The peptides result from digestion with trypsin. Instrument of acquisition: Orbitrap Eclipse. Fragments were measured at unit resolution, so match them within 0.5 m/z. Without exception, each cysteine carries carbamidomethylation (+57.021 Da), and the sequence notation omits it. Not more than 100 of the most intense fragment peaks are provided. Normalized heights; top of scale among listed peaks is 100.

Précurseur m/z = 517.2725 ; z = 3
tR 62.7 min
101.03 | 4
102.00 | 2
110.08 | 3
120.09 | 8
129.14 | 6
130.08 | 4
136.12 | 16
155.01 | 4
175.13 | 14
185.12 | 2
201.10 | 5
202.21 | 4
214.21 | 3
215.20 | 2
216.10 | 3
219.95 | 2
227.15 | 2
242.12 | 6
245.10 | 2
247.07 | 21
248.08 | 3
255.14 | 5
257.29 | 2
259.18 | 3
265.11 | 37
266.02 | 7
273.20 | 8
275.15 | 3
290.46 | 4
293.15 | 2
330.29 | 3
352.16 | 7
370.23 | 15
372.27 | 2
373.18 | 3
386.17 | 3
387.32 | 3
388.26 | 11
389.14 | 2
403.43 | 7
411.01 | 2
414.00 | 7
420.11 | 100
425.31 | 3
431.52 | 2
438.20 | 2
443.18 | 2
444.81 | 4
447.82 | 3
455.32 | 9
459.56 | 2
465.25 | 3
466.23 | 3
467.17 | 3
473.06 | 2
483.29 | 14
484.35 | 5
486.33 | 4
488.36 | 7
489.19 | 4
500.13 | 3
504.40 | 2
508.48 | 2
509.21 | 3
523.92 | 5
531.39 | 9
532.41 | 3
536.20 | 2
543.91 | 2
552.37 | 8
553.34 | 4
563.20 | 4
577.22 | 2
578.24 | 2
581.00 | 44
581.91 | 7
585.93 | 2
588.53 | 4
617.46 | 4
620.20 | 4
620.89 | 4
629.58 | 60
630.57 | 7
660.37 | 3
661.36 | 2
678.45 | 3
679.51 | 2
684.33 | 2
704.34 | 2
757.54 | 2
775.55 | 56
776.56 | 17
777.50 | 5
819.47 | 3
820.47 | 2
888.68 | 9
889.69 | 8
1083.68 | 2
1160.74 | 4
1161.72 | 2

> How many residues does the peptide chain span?
Residue count: 13.

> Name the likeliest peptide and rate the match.
EYPGSQLPFKLDR
Estimated confidence: 0.99

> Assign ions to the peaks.
ion	m/z
immonium F	120.09
immonium Y	136.12
y1	175.13
a2	265.11
b2	293.15
b7^2 or y6^2	388.26
y3	403.43
y11^3	420.11
y4	531.39
y4 isotope	532.41
y9^2	552.37
y10^2	581.00
y11^2	629.58
y5	678.45
y6 or b7	775.55
y7	888.68
y10	1160.74
y10 isotope	1161.72

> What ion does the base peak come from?
The signal at m/z 420.11 corresponds to y11^3, namely the last 11 residues (PGSQLPFKLDR), charge 3+.

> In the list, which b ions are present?
b2.

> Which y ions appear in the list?
y1, y3, y4, y5, y7, y9, y10 and y11.